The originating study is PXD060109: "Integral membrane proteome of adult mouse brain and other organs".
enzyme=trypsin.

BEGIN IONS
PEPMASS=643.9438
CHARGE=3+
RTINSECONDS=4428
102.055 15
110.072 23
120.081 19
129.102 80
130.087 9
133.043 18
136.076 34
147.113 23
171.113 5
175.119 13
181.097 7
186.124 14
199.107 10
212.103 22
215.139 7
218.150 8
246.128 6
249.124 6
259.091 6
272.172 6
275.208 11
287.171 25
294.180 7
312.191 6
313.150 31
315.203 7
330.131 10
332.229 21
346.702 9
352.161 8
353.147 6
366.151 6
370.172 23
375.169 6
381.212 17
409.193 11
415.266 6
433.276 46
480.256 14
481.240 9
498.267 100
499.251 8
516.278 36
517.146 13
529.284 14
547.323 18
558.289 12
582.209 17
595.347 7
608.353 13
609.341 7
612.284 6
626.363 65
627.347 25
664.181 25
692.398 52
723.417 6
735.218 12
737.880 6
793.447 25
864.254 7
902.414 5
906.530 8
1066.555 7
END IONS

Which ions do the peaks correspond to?
147.113 → y(1)+ +K
218.150 → y(2)+ +A
381.212 → y(3)+ +Y
595.347 → y(5)+ +TI
692.398 → y(6)+ +P
346.702 → y(6)++
793.447 → y(7)+ +T
906.530 → y(8)+ +L
1066.555 → y(9)+ +C(cam)
366.151 → b(3)+ +HNN
517.146 → b(4)+ +C(triox)
664.181 → b(5)+ +M(ox)
735.218 → b(6)+ +A
864.254 → b(7)+ +E
129.102 → y(1)-H2O+
130.087 → y(1)-NH3+
294.180 → internal LTP-H2O
312.191 → internal LTP
375.169 → internal C(cam)LT
102.055 → immonium E
110.072 → immonium H
133.043 → immonium C(cam)
136.076 → immonium Y

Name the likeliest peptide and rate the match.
{"HNNC(triox)M(ox)AEC(cam)LTPTIYAK": "high, 90%"}

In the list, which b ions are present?
b3, b4, b5, b6 and b7.